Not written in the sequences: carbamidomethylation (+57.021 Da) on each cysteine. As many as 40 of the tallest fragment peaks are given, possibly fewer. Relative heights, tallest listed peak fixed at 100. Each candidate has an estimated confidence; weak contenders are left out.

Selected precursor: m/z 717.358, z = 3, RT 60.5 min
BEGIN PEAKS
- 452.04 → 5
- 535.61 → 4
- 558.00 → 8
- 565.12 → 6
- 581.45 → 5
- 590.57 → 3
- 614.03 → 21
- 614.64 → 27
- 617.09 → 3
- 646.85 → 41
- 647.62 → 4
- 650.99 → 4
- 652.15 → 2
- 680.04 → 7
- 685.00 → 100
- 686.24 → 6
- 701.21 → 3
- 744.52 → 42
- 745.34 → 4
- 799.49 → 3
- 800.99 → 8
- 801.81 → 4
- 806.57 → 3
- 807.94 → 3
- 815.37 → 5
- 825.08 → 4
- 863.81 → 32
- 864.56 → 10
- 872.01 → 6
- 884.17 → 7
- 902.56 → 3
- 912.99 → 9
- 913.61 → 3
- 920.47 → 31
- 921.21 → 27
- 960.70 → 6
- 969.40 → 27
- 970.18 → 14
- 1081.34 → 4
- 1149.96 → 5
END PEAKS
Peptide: LVIGS[+79.9663]LPAHLS[+79.9663]PHLFGGFK (confidence 99%)
Modifications: phosphorylation on S5 and phosphorylation on S11
Elemental formula: C96H150N24O28P2
Calculated mass: 2149.0527 Da
Matched intensity: 57%
Bond coverage: 6 of 18
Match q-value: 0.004
Source protein: E3 ubiquitin-protein ligase ZNRF2 (Znrf2, Q71FD5)
Position in protein: 137-155
Peak identities:
BEGIN PEAKS
- 452.04 → 5 [?]
- 535.61 → 4 [?]
- 558.00 → 8 [?]
- 565.12 → 6 [?]
- 581.45 → 5 [?]
- 590.57 → 3 [?]
- 614.03 → 21 [y17-H3PO4+++ or b17-H2O+++]
- 614.64 → 27 [?]
- 617.09 → 3 [?]
- 646.85 → 41 [y17+++ or y12-H3PO4++]
- 647.62 → 4 [?]
- 650.99 → 4 [?]
- 652.15 → 2 [?]
- 680.04 → 7 [?]
- 685.00 → 100 [precursor-H3PO4+++]
- 686.24 → 6 [?]
- 701.21 → 3 [?]
- 744.52 → 42 [y13++]
- 745.34 → 4 [?]
- 799.49 → 3 [?]
- 800.99 → 8 [y14++]
- 801.81 → 4 [?]
- 806.57 → 3 [?]
- 807.94 → 3 [?]
- 815.37 → 5 [?]
- 825.08 → 4 [?]
- 863.81 → 32 [y16-H3PO4++]
- 864.56 → 10 [?]
- 872.01 → 6 [b15++]
- 884.17 → 7 [?]
- 902.56 → 3 [y8+]
- 912.99 → 9 [y16++]
- 913.61 → 3 [?]
- 920.47 → 31 [?]
- 921.21 → 27 [?]
- 960.70 → 6 [?]
- 969.40 → 27 [y17++]
- 970.18 → 14 [?]
- 1081.34 → 4 [?]
- 1149.96 → 5 [?]
END PEAKS

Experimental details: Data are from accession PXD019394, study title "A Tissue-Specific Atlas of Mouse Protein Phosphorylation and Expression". Taxon: Mus musculus. Sample details: run type: fraction series; material: testis; extract: phosphopeptides, SCX-IMAC enrichment; fraction: 7. Protease used: trypsin. Run on LTQ Orbitrap, fragmented with CID. Fragments were measured at unit resolution, so match them within 0.5 m/z.